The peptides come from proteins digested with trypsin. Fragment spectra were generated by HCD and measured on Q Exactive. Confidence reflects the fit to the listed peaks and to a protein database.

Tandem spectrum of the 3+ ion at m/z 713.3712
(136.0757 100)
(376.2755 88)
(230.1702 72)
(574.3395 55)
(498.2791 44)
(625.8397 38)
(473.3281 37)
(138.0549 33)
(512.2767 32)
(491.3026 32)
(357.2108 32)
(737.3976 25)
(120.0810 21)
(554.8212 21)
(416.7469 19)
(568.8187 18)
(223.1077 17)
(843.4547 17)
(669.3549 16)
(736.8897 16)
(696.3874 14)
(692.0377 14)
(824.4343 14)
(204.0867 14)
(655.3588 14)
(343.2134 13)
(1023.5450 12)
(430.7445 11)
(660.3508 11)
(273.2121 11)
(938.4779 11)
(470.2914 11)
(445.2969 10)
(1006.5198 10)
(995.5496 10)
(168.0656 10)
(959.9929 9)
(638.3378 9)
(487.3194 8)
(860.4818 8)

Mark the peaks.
{"120.0810": "immonium F", "136.0757": "immonium Y", "230.1702": "cleaved tag", "357.2108": "b4++", "376.2755": "y1", "430.7445": "b5++", "470.2914": "b2-NH3", "487.3194": "b2", "491.3026": "y2", "512.2767": "b6++", "568.8187": "b7++", "574.3395": "y3-CH4SO", "625.8397": "b8++", "638.3378": "y3", "660.3508": "b9-H2O++", "669.3549": "b9++", "692.0377": "p-CH4SO+++", "696.3874": "b4-NH3", "737.3976": "y4-CH4SO", "824.4343": "y5-CH4SO", "843.4547": "b5-NH3", "860.4818": "b5", "938.4779": "y6-CH4SO", "995.5496": "a6", "1006.5198": "b6-NH3", "1023.5450": "b6"}

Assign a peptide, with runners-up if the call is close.
(tmt)-TRPEFYLNSYM(ox)N(deam)K(tmt)
Conf.: 99%